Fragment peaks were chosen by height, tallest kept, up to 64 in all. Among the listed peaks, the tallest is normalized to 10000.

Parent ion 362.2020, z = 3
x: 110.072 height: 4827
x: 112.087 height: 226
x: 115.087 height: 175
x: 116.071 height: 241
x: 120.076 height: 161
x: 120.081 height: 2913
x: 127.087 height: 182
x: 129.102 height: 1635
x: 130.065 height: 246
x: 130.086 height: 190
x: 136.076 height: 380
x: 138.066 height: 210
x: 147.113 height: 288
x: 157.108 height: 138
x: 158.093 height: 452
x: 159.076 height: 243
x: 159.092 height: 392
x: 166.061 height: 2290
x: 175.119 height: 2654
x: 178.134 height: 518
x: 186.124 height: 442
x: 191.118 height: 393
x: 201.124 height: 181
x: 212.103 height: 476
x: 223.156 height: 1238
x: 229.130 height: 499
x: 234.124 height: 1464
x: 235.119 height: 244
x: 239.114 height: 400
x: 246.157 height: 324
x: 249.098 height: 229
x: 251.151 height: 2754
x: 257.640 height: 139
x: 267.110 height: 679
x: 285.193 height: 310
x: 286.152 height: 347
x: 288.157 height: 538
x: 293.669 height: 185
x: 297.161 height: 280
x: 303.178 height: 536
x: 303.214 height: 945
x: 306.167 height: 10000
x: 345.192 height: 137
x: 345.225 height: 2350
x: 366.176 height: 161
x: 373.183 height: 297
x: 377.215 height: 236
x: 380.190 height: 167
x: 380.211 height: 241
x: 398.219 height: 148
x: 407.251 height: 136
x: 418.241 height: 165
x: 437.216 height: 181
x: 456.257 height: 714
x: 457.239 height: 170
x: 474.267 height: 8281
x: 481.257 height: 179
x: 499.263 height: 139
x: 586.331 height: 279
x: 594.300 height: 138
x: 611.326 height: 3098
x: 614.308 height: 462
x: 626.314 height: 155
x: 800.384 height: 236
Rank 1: HLFTPADKR [firm, 99%]
Molecular formula: C49H77N15O13
Precursor mass error: +1.5 ppm
Intensity explained: 44%
Backbone bonds with an ion: 7 of 8
Protein match: Exosome complex exonuclease RRP44 (DIS3, Q9Y2L1)
Residues: 371-379
Protein's organism: Homo sapiens
Measured neutral mass: 1083.584 Da
Stretches of unproven order: P5-A6
Fragment annotation:
110.07 imm(H)
112.09 imm(R-NH3)
120.08 imm(F)
157.11 y1-H2O
158.09 y1-NH3
175.12 y1
223.16 a2
251.15 b2
293.67 y5²⁺
303.21 y2
380.21 b3-H2O
398.22 b3
418.24 y3
474.27 y8²⁺
481.26 b4-H2O
499.26 b4
586.33 y5

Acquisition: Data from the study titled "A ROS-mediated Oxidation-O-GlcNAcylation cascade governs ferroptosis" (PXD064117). Species of origin: Homo sapiens. Recorded for this sample: material: gel band of OGT protein; extract: SDS-PAGE in-gel trypsin digest. Proteins were subjected to digestion with trypsin. How were the spectra acquired? On Orbitrap Fusion Lumos, using HCD.